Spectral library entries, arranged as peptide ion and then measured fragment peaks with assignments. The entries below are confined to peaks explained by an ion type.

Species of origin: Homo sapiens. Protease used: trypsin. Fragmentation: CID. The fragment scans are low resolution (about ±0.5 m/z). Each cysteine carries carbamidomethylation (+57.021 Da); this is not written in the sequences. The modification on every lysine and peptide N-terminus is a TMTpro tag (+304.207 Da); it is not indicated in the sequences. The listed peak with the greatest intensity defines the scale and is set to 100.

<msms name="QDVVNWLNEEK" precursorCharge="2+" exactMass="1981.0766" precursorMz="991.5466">
<mz_array>433.36 451.44 548.42 580.53 619.53 647.50 691.52 709.56 746.59 806.76 823.60 824.49 860.68 861.70 936.72 937.83 1018.82 1046.82 1122.90 1159.89 1219.88 1236.92 1237.90 1273.99 1274.93 1336.07 1337.18 1403.03 1435.14 1436.12 1532.09 1533.09 1550.20</mz_array>
<intensity_array>21 41 80 27 8 55 12 27 76 8 76 11 58 7 80 9 17 62 51 56 12 100 16 25 13 54 10 35 59 14 63 14 33</intensity_array>
<ion>"b1" "y1" "b2" "y2" "a3" "b3" "y3-H2O" "y3" "b4" "y4-NH3" "y4" "y4 isotope" "b5" "b5 isotope" "y5" "y5 isotope" "a6" "b6" "y6" "b7" "y7-NH3" "y7" "y7 isotope" "b8" "b8 isotope" "y8" "y8 isotope" "b9" "y9" "y9 isotope" "b10" "b10 isotope" "y10"</ion>
</msms>
Assignment confidence: high

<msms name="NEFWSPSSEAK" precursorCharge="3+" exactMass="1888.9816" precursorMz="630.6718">
<mz_array>451.41 452.54 461.90 484.75 505.35 522.47 533.27 576.91 598.41 651.50 685.00 695.46 720.64 881.57 968.61 969.62</mz_array>
<intensity_array>100 23 64 12 24 81 10 19 97 14 41 16 71 37 39 14</intensity_array>
<ion>"y1" "y1 isotope" "y6 2+" "b5 2+" "y7 2+ or y2-NH3" "y2" "b6 2+" "b7 2+" "y8 2+" "y3" "b9 2+" "b3" "b10 2+" "b4" "b5" "b5 isotope"</ion>
</msms>
Assignment confidence: high

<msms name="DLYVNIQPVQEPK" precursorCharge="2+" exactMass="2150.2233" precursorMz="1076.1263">
<mz_array>420.31 451.37 533.41 548.45 549.47 659.51 668.52 677.58 696.48 788.53 795.57 805.58 909.68 1001.68 1022.76 1112.81 1113.79 1129.85 1132.80 1133.81 1134.81 1150.83 1242.87 1346.97 1356.95 1456.07 1604.12</mz_array>
<intensity_array>16 10 11 89 30 16 8 11 27 12 32 13 24 100 49 27 24 14 9 16 11 68 7 12 16 9 17</intensity_array>
<ion>"b1" "y1" "b2" "y2" "y2 isotope" "y3-H2O" "a3" "y3" "b3" "y4-NH3" "b4" "y4" "b5" "y6" "b6" "y7-NH3" "y7-NH3 isotope" "y7" "b7-H2O" "b7-NH3" "b7-NH3 isotope" "b7" "y8" "b9" "y9" "y10" "b11"</ion>
</msms>
Assignment confidence: high